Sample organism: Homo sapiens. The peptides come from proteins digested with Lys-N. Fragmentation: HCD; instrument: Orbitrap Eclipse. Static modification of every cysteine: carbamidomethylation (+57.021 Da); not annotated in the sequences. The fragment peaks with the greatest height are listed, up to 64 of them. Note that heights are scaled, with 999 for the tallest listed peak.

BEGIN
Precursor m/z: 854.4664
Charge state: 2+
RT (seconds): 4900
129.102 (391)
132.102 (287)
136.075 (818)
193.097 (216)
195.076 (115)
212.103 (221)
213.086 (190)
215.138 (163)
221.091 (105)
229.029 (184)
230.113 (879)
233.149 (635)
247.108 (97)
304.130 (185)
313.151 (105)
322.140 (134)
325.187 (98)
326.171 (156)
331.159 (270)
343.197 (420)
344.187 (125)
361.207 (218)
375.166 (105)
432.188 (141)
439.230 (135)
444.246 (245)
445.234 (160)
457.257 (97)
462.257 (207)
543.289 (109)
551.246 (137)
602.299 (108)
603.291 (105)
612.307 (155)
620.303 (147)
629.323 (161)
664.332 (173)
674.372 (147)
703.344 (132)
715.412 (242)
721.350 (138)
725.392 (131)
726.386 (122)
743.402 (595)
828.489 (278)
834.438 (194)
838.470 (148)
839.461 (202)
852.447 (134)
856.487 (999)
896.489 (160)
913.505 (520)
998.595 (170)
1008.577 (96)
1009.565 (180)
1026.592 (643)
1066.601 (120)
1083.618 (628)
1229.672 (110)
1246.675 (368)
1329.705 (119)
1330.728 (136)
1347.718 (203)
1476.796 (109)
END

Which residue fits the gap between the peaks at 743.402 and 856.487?
The separation is 113.085, consistent with leucine or isoleucine (L/I) at residue mass 113.084.

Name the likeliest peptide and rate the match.
#1 KVNNSSLIGLGYTQTL	firm

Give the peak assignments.
  132.102 y1
  136.075 imm. Y
  193.097 int(GY-28)
  212.103 int(TQ-18)
  215.138 y2-18
  221.091 int(GY)
  230.113 int(TQ)
  233.149 y2
  304.130 int(GYT-18)
  313.151 int(TQT-18)
  322.140 int(GYT)
  325.187 b3-17
  331.159 int(TQT)
  343.197 y3-18
  361.207 y3
  439.230 b4-17
  444.246 y4-18
  457.257 b9^2
  462.257 y4
  543.289 b5
  612.307 b6-18
  664.332 y6-18
  674.372 b13^2
  715.412 a7
  725.392 b7-18
  743.402 b7
  828.489 a8
  834.438 y8-18
  838.470 b8-18
  839.461 b8-17
  852.447 y8
  856.487 b8
  896.489 b9-17
  913.505 b9
  998.595 a10
  1008.577 b10-18
  1009.565 b10-17
  1026.592 b10
  1083.618 b11
  1246.675 b12
  1329.705 b13-18
  1347.718 b13